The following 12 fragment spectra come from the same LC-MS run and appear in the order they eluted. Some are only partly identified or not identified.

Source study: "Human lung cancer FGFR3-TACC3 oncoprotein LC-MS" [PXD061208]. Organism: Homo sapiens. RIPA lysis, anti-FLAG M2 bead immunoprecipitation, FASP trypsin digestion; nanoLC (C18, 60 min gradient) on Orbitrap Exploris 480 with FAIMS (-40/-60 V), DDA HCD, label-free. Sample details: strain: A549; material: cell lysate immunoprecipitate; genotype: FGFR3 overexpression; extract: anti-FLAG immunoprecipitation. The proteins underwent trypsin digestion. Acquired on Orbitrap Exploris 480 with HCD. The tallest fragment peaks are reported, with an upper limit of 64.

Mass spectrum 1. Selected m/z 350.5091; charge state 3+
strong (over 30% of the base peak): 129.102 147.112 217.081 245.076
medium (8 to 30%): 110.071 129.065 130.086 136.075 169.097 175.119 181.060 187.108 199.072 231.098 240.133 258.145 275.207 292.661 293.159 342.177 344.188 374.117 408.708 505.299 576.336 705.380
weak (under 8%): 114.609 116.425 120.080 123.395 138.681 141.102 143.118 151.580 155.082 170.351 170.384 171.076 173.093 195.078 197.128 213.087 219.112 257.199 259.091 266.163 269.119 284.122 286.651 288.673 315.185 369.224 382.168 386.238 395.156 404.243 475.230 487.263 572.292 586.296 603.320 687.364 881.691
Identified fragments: [(147.112, "y1 +K"), (275.207, "y2 +K"), (404.243, "y3 +E"), (505.299, "y4 +T"), (576.336, "y5 +A"), (288.673, "y5++"), (705.380, "y6 +E"), (475.230, "y8++ +DE"), (129.102, "y1-H2O"), (130.086, "y1-NH3"), (257.199, "y2-H2O"), (386.238, "y3-H2O"), (687.364, "y6-H2O"), (344.188, "y6-H2O++"), (408.708, "y7-H2O++"), (187.108, "a2"), (374.117, "DEE internal")]
Candidates:
* VDEEATEKK with an M+1 precursor, 0.99
Share of listed intensity explained: 43%
Neutral mass: 1048.505 Da (M+1 peak)

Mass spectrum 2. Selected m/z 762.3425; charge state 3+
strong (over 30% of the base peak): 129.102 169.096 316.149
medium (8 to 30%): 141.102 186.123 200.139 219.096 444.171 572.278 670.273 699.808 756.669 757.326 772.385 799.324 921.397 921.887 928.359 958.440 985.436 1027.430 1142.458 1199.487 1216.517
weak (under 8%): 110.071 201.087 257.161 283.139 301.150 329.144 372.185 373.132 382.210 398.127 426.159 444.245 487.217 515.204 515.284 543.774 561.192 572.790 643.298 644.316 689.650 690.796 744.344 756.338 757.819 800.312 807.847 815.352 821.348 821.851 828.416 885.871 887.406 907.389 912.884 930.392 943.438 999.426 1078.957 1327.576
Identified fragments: [(219.096, "y2 +AE"), (316.149, "y3 +P"), (444.245, "y4 +K"), (515.284, "y5 +A"), (644.316, "y6 +E"), (772.385, "y8 +GA"), (887.406, "y9 +D"), (958.440, "y10 +A"), (543.774, "y11++ +K"), (572.278, "y12++ +G"), (1078.957, "y23++"), (186.123, "b2 +KG"), (257.161, "b3 +A"), (670.273, "b8"), (799.324, "b9 +E"), (928.359, "b10 +E"), (1027.430, "b11 +V"), (1142.458, "b12 +D"), (1199.487, "b13 +G"), (1327.576, "b14 +K"), (699.808, "b15++ +A"), (757.326, "b16++ +D"), (821.348, "b18++ +GA"), (885.871, "b19++ +E"), (921.397, "b20++ +A"), (985.436, "b21++ +K"), (201.087, "y2-H2O"), (169.096, "b2-NH3"), (690.796, "b15-H2O++"), (912.884, "b20-NH3++"), (756.338, "precursor-H2O+++"), (756.669, "precursor-NH3+++"), (200.139, "KA internal"), (301.150, "DGK internal"), (329.144, "GAEA internal"), (372.185, "DGKA internal"), (373.132, "DGAE internal"), (821.851, "b18++ isotope")]
Candidates:
* KGAGDGS(-18.01)DEEVDGKADGAEAKPAE, 0.25
* KGAGDGSD(-18.01)EEVDGKADGAEAKPAE, 0.25
* KGAGD(-18.01)GSDEEVDGKADGAEAKPAE, 0.25
* KGAGDGSDE(-18.01)EVDGKADGAEAKPAE, 0.10
Neutral mass: 2284.006 Da

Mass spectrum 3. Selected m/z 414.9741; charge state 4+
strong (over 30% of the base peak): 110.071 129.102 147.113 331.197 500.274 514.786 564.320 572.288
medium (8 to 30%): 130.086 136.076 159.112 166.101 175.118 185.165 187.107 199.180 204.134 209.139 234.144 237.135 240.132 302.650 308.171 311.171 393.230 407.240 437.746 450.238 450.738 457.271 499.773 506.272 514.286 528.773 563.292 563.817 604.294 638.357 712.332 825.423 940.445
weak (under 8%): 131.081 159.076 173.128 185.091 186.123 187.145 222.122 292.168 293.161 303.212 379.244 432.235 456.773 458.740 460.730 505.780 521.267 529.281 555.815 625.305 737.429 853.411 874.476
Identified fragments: [(147.113, "y1 +K"), (234.144, "y2 +S"), (331.197, "y3 +P"), (166.101, "y3++"), (638.357, "y6 +GIH"), (737.429, "y7 +V"), (874.476, "y8 +H"), (437.746, "y8++"), (292.168, "y8+++"), (240.132, "b2 +(-18.01)-EK"), (311.171, "b3 +A"), (460.730, "b9++"), (129.102, "y1-H2O"), (130.086, "y1-NH3"), (450.238, "y4-H2O"), (564.320, "y5-NH3"), (222.122, "b2-H2O"), (293.161, "b3-H2O"), (308.171, "GIH internal"), (407.240, "HVGI internal"), (110.071, "imm. H")]
Candidates:
* (-18.01)-EKANGTTVHVGIHPSK, 0.65
Neutral mass: 1655.867 Da

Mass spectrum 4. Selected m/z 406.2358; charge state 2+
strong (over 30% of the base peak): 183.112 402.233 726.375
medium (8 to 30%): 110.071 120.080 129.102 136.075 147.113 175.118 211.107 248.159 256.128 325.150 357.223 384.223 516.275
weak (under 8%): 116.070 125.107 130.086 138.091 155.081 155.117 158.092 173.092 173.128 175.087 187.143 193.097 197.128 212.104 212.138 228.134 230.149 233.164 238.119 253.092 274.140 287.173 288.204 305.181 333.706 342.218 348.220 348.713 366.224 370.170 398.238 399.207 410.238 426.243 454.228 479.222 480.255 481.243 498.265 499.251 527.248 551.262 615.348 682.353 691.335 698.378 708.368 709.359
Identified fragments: [(147.113, "y1 +K"), (248.159, "y2 +T"), (305.181, "y3 +G"), (402.233, "y4 +P"), (516.275, "y5 +N"), (615.348, "y6 +V"), (698.378, "y7 +T(-18.01)"), (197.128, "b2 +LT(-18.01)"), (410.238, "b4 +VN"), (129.102, "y1-H2O"), (130.086, "y1-NH3"), (230.149, "y2-H2O"), (287.173, "y3-H2O"), (384.223, "y4-H2O"), (498.265, "y5-H2O"), (499.251, "y5-NH3"), (238.119, "PGT-H2O internal"), (256.128, "PGT internal"), (370.170, "NPGT internal")]
Candidates:
* LT(-18.01)VNPGTK, 0.90
Share of listed intensity explained: 46%
Neutral mass: 810.457 Da

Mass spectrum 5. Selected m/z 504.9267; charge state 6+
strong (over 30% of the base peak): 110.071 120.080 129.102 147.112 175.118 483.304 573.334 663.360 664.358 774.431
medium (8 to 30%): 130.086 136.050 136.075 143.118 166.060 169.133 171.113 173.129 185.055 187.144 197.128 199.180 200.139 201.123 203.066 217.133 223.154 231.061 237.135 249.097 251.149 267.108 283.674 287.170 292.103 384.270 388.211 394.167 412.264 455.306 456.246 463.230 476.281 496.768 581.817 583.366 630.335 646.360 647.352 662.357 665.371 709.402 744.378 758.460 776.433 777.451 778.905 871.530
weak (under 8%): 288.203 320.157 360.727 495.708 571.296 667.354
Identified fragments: [(175.118, "y1 +R"), (288.203, "y2 +I"), (476.281, "y4 +ST"), (573.334, "y5 +P"), (287.170, "y5++"), (758.460, "y7 +GK"), (871.530, "y8 +I"), (412.264, "b4"), (483.304, "b5 +A"), (630.335, "b6 +M(+15.99)"), (744.378, "b7 +N"), (778.905, "y15-H2O++"), (120.080, "b2-NH3++"), (384.270, "a4"), (455.306, "a5"), (463.230, "PVEH internal"), (110.071, "imm. H")]
Candidates:
* VRGVAM(+15.99)NPVEHPFGGGNH(+15.99)QHIGKPSTIR, 0.10
* VRGVAM(+15.99)NPVEH(+15.99)PFGGGNHQHIGKPSTIR, 0.10
* VRGVAM(+15.99)NPVEHPFGGGNHQH(+15.99)IGKPSTIR, 0.10
* VRGVAM(+15.99)NPVEHP(+15.99)FGGGNHQHIGKPSTIR, 0.05
Neutral mass: 3023.517 Da

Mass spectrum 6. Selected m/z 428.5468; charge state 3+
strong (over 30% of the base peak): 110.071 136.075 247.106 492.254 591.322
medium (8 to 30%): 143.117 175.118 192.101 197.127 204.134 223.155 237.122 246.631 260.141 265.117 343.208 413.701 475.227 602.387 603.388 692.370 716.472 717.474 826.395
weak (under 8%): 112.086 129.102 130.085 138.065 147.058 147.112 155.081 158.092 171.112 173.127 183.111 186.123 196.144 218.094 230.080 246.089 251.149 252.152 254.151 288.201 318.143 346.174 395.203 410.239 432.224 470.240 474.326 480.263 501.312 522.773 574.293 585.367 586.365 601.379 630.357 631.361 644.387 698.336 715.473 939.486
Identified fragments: [(175.118, "y1 +R"), (343.208, "y3 +PA"), (480.263, "y4 +H"), (698.336, "y5 +W[+31.9898]"), (826.395, "y7 +GA"), (413.701, "y7++"), (939.486, "y8 +I"), (470.240, "y8++"), (171.112, "b2 +VA"), (158.092, "y1-NH3"), (143.117, "a2"), (110.071, "imm. H"), (112.086, "imm. R-NH3")]
Candidates:
* VAC[+71.0371]IGAW[+31.9898]HPAR, 0.40
Neutral mass: 1282.619 Da

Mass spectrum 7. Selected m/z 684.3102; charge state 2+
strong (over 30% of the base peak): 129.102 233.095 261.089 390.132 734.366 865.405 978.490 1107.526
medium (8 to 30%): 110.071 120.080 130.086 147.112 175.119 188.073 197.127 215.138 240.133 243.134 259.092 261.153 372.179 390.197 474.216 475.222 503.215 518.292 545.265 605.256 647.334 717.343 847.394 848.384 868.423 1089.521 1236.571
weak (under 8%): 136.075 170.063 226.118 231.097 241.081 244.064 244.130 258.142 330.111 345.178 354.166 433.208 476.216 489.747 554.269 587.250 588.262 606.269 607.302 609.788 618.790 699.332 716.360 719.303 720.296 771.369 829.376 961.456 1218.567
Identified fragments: [(147.112, "y1 +K"), (258.142, "y2 +Q(-17.03)"), (865.405, "y7"), (433.208, "y7++"), (978.490, "y8 +L"), (489.747, "y8++"), (1107.526, "y9 +E"), (554.269, "y9++"), (1236.571, "y10 +E"), (618.790, "y10++"), (261.089, "b2 +ME"), (390.132, "b3 +E"), (503.215, "b4 +L"), (129.102, "y1-H2O"), (130.086, "y1-NH3"), (240.133, "y2-H2O"), (847.394, "y7-H2O"), (848.384, "y7-NH3"), (961.456, "y8-NH3"), (1089.521, "y9-H2O"), (545.265, "y9-H2O++"), (1218.567, "y10-H2O"), (609.788, "y10-H2O++"), (233.095, "a2"), (215.138, "EL-CO internal"), (231.097, "EE-CO internal"), (241.081, "EE-H2O internal"), (243.134, "EL internal"), (259.092, "EE internal"), (110.071, "imm. H")]
Candidates:
* MEELHNQEVQ(-17.03)K, 0.30
Neutral mass: 1366.606 Da

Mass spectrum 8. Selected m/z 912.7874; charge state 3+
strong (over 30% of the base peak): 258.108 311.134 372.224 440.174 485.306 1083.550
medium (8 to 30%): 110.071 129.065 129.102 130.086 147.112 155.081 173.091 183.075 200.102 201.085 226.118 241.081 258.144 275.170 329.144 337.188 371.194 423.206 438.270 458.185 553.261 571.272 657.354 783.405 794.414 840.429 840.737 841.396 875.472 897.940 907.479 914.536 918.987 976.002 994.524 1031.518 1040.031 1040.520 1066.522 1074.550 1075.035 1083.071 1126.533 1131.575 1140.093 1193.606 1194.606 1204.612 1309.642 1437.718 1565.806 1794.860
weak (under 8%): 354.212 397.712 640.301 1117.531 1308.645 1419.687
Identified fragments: [(147.112, "y1 +K"), (275.170, "y2 +Q"), (372.224, "y3 +P"), (485.306, "y4 +I"), (657.354, "y6 +GD"), (794.414, "y7 +H"), (397.712, "y7++"), (994.524, "y9 +SL"), (1194.606, "y11 +AQ(+0.98)"), (1309.642, "y12 +D"), (1437.718, "y13 +Q"), (1565.806, "y14 +K"), (783.405, "y14++"), (875.472, "y16++ +AI"), (918.987, "y17++ +S"), (976.002, "y18++ +N"), (1040.031, "y19++ +Q"), (1083.550, "y20++ +S"), (1140.093, "y21++ +L"), (1204.612, "y22++ +E"), (201.085, "b2 +EA"), (329.144, "b3 +Q"), (458.185, "b4 +E"), (571.272, "b5 +L"), (1040.520, "b19++"), (1126.533, "b21++ +GD"), (129.102, "y1-H2O"), (130.086, "y1-NH3"), (258.144, "y2-NH3"), (354.212, "y3-H2O"), (1419.687, "y13-H2O"), (1031.518, "y19-NH3++"), (1074.550, "y20-H2O++"), (1075.035, "y20-NH3++"), (1131.575, "y21-NH3++"), (183.075, "b2-H2O"), (311.134, "b3-H2O"), (440.174, "b4-H2O"), (553.261, "b5-H2O"), (640.301, "b6-H2O"), (1117.531, "b21-H2O++"), (173.091, "a2"), (200.102, "AQ internal"), (226.118, "PQ internal"), (258.108, "QE internal"), (371.194, "QEL internal"), (110.071, "imm. H")]
Candidates:
* EAQELSQNSAIKQDAQ(+0.98)SLHGDIPQK, 0.85
Share of listed intensity explained: 83%
Neutral mass: 2735.340 Da

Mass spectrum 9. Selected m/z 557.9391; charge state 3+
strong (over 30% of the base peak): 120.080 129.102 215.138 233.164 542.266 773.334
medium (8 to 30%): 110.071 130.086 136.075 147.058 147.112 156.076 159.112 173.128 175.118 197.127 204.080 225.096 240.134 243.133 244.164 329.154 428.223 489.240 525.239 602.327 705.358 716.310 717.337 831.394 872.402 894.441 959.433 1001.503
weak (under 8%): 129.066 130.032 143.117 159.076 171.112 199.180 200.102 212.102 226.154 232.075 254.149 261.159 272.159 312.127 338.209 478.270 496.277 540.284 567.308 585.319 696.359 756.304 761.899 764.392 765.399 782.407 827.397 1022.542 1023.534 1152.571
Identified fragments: [(175.118, "y1 +R"), (329.154, "y3 +D[-18.0106]G"), (428.223, "y4 +V"), (542.266, "y5 +N"), (716.310, "y6 +C[+71.0371]"), (773.334, "y7 +G"), (872.402, "y8 +V"), (959.433, "y9 +S"), (243.133, "b2 +EI"), (585.319, "b6"), (312.127, "y3-NH3"), (156.076, "y3-H2O++"), (525.239, "y5-NH3"), (756.304, "y7-NH3"), (338.209, "b3-H2O"), (496.277, "b5-H2O"), (567.308, "b6-H2O"), (696.359, "b7-NH3"), (782.407, "b8-H2O"), (215.138, "a2"), (254.149, "LGT-H2O internal"), (272.159, "LGT internal")]
Candidates:
* EILGTAQSVGC[+71.0371]NVD[-18.0106]GR, 0.40
Neutral mass: 1670.795 Da

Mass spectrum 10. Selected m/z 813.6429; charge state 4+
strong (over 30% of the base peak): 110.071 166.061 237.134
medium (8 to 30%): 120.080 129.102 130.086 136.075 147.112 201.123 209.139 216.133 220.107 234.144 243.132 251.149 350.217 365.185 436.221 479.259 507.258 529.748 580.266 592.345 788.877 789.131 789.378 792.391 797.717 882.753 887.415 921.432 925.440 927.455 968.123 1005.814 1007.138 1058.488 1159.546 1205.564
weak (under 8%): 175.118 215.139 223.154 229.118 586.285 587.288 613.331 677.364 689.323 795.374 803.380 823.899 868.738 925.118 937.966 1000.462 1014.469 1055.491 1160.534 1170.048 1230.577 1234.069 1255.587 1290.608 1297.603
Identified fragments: -
Candidates: not identified
Neutral mass: 3250.542 Da

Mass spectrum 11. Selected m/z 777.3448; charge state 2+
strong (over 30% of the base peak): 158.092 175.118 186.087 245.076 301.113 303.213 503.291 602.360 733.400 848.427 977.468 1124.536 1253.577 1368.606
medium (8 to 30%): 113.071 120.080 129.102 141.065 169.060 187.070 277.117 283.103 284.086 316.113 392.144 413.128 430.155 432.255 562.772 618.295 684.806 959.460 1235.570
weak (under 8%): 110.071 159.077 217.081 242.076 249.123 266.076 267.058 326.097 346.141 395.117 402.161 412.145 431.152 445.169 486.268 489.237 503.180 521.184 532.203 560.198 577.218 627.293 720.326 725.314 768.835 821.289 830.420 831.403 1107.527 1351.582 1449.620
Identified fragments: [(175.118, "y1 +R"), (303.213, "y2 +K"), (432.255, "y3 +E"), (503.291, "y4 +A"), (602.360, "y5 +V"), (733.400, "y6 +M"), (848.427, "y7 +D"), (977.468, "y8 +E"), (489.237, "y8++"), (1124.536, "y9 +F"), (562.772, "y9++"), (1253.577, "y10 +E"), (627.293, "y10++"), (1368.606, "y11 +D"), (684.806, "y11++"), (720.326, "y12++ +A"), (186.087, "b2 +NA"), (301.113, "b3 +D"), (430.155, "b4 +E"), (577.218, "b5 +F"), (821.289, "b7 +ED"), (486.268, "y4-NH3"), (830.420, "y7-H2O"), (831.403, "y7-NH3"), (959.460, "y8-H2O"), (1235.570, "y10-H2O"), (1351.582, "y11-NH3"), (169.060, "b2-NH3"), (283.103, "b3-H2O"), (284.086, "b3-NH3"), (412.145, "b4-H2O"), (413.128, "b4-NH3"), (560.198, "b5-NH3"), (158.092, "a2"), (402.161, "a4"), (768.835, "precursor-NH3++"), (159.077, "AD-CO internal"), (187.070, "AD internal"), (217.081, "DE-CO internal"), (245.076, "DE internal"), (249.123, "EF-CO internal"), (277.117, "EF internal"), (316.113, "ADE internal"), (346.141, "DMV internal"), (392.144, "DEF internal"), (521.184, "DEFE internal"), (120.080, "imm. F")]
Candidates:
* NADEFEDMVAEKR, 0.99
Share of listed intensity explained: 90%
Neutral mass: 1552.675 Da

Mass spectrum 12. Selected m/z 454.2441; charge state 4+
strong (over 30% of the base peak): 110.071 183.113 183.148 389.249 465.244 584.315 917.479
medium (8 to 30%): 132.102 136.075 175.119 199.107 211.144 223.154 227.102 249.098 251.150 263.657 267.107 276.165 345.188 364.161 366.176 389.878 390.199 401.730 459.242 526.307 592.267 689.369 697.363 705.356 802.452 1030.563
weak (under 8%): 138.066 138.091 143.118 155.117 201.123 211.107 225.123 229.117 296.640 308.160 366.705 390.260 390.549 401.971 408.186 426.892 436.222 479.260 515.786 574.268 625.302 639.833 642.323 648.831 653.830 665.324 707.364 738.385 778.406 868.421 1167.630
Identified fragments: [(175.119, "y1 +R"), (276.165, "y2 +T"), (389.249, "y3 +L"), (526.307, "y4 +H"), (263.657, "y4++"), (689.369, "y5 +Y"), (345.188, "y5++"), (802.452, "y6 +I"), (401.730, "y6++"), (917.479, "y7 +D"), (459.242, "y7++"), (1030.563, "y8 +I"), (515.786, "y8++"), (1167.630, "y9 +H"), (584.315, "y9++"), (389.878, "y9+++"), (648.831, "y10++ +E"), (697.363, "y11++ +P"), (465.244, "y11+++"), (211.107, "b2 +(-18.01)-EV"), (308.160, "b3 +P"), (639.833, "y10-H2O++"), (183.113, "a2"), (183.148, "PI-CO internal"), (199.107, "PE-CO internal"), (201.123, "ID-CO internal"), (211.144, "PI internal"), (223.154, "HI-CO internal"), (227.102, "PE internal"), (229.117, "ID internal"), (249.098, "EH-H2O internal"), (251.150, "HI internal"), (267.107, "EH internal"), (364.161, "PEH internal"), (366.176, "HID internal"), (479.260, "HIDI internal"), (592.267, "PEHID internal"), (705.356, "PEHIDI internal"), (110.071, "imm. H"), (136.075, "imm. Y")]
Candidates:
* (-18.01)-EVPIPEHIDIYHLTR, 0.60
Neutral mass: 1812.947 Da